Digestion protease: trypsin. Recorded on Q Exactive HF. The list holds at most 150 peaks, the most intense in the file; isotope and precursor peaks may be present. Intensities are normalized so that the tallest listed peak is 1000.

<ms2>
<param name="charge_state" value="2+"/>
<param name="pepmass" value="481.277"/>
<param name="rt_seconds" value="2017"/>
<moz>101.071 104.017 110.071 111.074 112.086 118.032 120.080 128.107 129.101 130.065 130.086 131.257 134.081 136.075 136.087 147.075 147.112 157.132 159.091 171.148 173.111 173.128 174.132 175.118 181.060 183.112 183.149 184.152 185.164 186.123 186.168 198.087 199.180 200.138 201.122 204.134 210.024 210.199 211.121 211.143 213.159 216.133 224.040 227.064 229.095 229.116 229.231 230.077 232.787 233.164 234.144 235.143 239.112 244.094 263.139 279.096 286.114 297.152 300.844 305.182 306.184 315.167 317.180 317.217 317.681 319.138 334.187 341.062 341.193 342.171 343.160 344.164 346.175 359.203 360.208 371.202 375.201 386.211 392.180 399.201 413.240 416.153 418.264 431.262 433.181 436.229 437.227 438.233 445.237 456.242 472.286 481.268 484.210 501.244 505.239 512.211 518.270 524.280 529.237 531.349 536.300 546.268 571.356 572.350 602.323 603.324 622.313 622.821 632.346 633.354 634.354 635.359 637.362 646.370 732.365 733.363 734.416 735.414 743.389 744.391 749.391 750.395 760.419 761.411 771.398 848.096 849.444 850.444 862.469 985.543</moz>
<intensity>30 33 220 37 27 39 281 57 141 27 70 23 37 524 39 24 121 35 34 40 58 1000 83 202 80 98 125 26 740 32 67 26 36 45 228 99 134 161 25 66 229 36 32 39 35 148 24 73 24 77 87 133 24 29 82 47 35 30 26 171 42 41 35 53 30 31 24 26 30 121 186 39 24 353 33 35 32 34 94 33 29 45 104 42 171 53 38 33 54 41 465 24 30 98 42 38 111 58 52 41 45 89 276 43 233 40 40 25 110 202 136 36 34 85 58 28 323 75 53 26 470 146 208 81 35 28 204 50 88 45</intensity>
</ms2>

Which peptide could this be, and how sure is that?
VLFGNNIGK
Confidence: 99%
Runners-up: n/a

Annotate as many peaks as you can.
185.164 [a2]; 749.391 [y7]; 120.080 [F immonium]; 602.323 [y6]; 213.159 [b2]; 433.181 [internal FGNN]; 750.395 [y7 13C]; 129.101 [y1-H2O]; 147.112 [y1]; 204.134 [y2]; 862.469 [y8]; 130.086 [y1-NH3]; 186.168 [a2 13C]; 732.365 [y7-NH3]; 317.217 [y3]; 431.262 [y4]; 603.324 [y6 13C]; 216.133 [y4++]; 286.114 [internal GNN]; 186.123 [y2-H2O]; 375.201 [y7++]; 319.138 [internal FGN]; 733.363 [y7-NH3 13C]